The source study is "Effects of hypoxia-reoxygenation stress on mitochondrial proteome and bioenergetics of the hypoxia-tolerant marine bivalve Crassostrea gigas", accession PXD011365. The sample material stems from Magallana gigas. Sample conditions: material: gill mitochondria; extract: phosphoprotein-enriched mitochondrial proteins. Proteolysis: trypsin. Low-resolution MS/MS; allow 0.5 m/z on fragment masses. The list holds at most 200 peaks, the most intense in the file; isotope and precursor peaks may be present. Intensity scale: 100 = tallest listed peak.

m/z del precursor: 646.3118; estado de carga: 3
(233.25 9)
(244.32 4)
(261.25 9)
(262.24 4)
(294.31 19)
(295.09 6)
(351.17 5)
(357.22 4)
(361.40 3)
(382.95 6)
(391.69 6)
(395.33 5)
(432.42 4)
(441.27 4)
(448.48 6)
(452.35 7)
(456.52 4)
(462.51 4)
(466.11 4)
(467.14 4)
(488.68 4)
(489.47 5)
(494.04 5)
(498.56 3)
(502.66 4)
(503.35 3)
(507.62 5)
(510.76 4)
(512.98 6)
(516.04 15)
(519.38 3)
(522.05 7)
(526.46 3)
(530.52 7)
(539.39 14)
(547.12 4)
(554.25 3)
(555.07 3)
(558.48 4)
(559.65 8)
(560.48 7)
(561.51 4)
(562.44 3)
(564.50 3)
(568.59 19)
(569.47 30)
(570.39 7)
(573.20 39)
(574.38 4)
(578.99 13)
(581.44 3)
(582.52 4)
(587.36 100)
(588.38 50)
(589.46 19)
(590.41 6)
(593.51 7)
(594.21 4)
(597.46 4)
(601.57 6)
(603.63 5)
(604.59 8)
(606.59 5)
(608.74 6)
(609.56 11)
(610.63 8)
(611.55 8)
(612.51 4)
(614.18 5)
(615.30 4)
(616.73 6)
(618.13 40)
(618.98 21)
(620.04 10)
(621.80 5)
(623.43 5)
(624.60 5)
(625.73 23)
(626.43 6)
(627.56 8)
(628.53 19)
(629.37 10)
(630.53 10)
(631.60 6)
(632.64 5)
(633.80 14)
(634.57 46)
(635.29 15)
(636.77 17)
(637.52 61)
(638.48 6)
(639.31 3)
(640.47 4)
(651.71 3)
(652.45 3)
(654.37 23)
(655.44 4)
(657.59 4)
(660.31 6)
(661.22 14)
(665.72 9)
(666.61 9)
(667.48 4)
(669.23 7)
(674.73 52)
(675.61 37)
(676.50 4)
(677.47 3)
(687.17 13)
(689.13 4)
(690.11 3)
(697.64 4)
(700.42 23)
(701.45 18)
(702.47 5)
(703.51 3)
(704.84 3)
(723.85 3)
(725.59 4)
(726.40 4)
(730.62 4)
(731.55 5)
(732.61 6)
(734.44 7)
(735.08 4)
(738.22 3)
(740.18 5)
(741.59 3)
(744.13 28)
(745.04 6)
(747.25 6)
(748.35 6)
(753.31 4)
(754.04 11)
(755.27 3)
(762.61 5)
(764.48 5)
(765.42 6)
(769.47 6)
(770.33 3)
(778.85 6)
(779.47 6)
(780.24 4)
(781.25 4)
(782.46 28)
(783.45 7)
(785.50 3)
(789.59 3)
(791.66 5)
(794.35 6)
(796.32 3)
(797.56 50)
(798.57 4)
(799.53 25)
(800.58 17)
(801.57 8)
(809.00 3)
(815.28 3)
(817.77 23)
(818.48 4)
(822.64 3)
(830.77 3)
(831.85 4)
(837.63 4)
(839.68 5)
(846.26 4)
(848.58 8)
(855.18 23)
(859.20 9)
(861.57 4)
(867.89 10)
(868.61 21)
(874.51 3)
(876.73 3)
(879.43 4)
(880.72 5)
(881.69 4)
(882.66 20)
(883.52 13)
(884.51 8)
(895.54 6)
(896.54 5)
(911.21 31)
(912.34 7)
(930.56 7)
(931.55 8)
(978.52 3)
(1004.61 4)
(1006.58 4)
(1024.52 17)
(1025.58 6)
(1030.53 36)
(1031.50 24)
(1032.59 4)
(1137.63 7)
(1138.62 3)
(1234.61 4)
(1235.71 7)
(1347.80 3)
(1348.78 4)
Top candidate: EVDDEVNKLLQDSYNR (0.99)
Calculated mass: 1935.9174 Da; Precursor error: -2.0 ppm; Explained intensity: 9%; Bonds covered: 7 of 15; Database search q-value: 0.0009; Stretches of unproven order: E1-V2, D4-V6, N7-L10, Y14-R16
Marked peaks: y13(2+) 797.56 | y6 782.46 | y14(2+) 855.18 | y5 654.37 | y10(2+) 625.73 | y4 539.39 | y3 452.35 | y5 M+1 655.44